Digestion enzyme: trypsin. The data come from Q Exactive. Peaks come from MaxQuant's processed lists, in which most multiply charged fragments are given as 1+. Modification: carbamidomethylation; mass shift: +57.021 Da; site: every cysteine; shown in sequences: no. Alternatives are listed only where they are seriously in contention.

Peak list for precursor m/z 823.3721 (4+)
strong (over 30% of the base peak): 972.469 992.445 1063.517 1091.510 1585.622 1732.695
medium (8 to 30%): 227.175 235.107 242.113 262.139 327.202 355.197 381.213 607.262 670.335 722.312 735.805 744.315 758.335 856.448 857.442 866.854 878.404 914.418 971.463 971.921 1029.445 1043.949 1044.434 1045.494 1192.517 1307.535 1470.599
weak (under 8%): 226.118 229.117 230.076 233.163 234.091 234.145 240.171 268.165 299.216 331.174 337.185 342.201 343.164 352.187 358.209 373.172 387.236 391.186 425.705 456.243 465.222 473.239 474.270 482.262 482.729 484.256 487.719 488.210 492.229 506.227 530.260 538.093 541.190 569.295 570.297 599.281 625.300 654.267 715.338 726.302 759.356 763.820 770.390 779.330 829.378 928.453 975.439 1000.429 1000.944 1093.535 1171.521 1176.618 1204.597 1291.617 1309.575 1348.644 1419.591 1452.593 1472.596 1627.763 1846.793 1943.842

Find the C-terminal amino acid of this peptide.
K, that is, lysine.

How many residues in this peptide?
Its length is 29 residues.

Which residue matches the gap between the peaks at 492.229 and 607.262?
Measured gap 115.033 versus residue mass 115.027: a match to aspartate (D).

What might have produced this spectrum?
YASERN[Deamidated]GVNVISGPIFDYDYDGLHDTEDK, probability 95%

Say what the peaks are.
b2	235.107
int. SGP	242.113
y2	262.139
int. GPI	268.165
int. NVI	327.202
int. ISGP	355.197
int. PIF	358.209
y3-H2O	373.172
y3	391.186
int. PIFD	473.239
b9-H2O++	487.719
b9-NH3++	488.210
y4	492.229
y9-H2O++	506.227
int. FDYD	541.190
y5	607.262
y11++	654.267
b6	722.312
y6-H2O	726.302
y12++	735.805
y6	744.315
b7	779.330
y14++	866.854
b8	878.404
y8	914.418
y16++	971.921
b9	992.445
y17++	1000.429
y9	1029.445
y18++	1043.949
a10	1063.517
b10	1091.510
y10	1192.517
b11	1204.597
b12	1291.617
y11	1307.535
b13	1348.644
y12-H2O	1452.593
y12	1470.599
y13	1585.622
y14	1732.695

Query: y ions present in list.
y2, y3, y4, y5, y6, y8, y9, y10, y11, y12, y13, y14, y16, y17 and y18.

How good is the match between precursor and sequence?
The theoretical m/z is 823.3745, which gives an error of -2.9 ppm.